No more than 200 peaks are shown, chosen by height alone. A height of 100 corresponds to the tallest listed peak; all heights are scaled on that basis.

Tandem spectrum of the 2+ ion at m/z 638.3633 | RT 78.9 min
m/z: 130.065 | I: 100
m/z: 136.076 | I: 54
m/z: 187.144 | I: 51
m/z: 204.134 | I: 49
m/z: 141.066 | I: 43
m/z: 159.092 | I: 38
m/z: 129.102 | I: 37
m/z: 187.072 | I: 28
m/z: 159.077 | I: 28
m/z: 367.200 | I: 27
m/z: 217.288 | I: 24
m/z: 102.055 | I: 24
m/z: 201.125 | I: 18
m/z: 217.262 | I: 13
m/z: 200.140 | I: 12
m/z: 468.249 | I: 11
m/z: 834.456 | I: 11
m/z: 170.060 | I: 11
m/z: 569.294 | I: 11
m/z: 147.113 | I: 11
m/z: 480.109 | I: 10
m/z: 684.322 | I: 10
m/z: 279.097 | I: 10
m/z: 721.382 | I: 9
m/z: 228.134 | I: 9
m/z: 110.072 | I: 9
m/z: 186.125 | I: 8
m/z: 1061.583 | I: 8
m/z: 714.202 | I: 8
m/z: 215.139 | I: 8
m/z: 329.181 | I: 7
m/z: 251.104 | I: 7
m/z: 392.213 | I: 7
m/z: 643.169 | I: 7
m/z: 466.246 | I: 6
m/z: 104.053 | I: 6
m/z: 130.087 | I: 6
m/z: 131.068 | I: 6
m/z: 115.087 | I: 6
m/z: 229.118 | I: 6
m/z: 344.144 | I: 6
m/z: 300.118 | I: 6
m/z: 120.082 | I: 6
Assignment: TLNLLETVTSGK
ID confidence: almost certain, 99%
Modified residues: none; Chemical formula: C55H98N14O20; Error: +3.0 ppm; Bonds covered: 6 of 11; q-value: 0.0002; Organism: Streptococcus mutans; Neutral mass: 1274.712 Da
Assigned peaks: 147.113 = y(1) | 204.134 = y(2) | 392.213 = y(4) | 834.456 = y(8) | 1061.583 = y(10) | 215.139 = b(2) | 329.181 = b(3) | 129.102 = y(1)-H2O | 130.087 = y(1)-NH3 | 186.125 = y(2)-H2O | 187.144 = a(2) | 102.055 = immonium E

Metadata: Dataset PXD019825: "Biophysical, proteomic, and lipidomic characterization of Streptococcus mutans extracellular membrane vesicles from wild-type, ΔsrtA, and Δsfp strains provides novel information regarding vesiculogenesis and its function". Taxon: Streptococcus mutans serotype C. Experimental condition: material: cytoplasmic membrane; medium: Terleckyj defined medium; genotype: sfp deletion. The digesting enzyme was trypsin. For these measurements the instrument was Q Exactive HF.